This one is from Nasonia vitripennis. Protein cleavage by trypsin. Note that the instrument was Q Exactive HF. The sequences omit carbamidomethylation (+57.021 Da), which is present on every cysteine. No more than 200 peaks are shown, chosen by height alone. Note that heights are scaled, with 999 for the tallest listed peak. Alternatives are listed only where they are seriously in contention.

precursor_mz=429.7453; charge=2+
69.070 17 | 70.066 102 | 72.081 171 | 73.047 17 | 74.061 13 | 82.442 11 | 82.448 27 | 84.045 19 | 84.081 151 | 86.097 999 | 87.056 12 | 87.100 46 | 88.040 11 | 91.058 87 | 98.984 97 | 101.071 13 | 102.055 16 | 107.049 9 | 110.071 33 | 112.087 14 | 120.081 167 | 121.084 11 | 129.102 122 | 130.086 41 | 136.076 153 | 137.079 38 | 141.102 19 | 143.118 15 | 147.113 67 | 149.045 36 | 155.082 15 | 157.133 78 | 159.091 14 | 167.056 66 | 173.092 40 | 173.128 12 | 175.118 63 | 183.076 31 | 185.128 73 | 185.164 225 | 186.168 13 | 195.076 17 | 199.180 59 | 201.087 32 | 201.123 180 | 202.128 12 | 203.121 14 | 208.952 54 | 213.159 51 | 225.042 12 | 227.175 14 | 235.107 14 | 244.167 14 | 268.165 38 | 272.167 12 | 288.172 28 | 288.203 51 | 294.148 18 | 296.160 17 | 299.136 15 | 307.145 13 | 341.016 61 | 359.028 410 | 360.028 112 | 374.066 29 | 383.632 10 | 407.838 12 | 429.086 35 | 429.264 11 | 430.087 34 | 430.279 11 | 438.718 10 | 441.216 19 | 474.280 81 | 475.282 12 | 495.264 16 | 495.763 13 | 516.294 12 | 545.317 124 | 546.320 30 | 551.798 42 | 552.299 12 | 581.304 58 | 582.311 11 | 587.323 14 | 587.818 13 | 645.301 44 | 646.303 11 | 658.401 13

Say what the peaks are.
175.118 y1 | 288.203 y2 | 474.280 y3 | 545.317 y4 | 658.401 y5 | 201.087 b2 | 183.076 b2-H2O | 296.160 b3-H2O | 102.055 a1 | 173.092 a2 | 84.045 imm E-H2O | 86.097 imm L/I | 112.087 imm R-NH3 | 159.091 imm W | 87.100 imm L/I iso1 | 475.282 y3 iso1 | 546.320 y4 iso1

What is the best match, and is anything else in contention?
{"EAIAWLR": "strong", "EAIAWIR": "very weak"}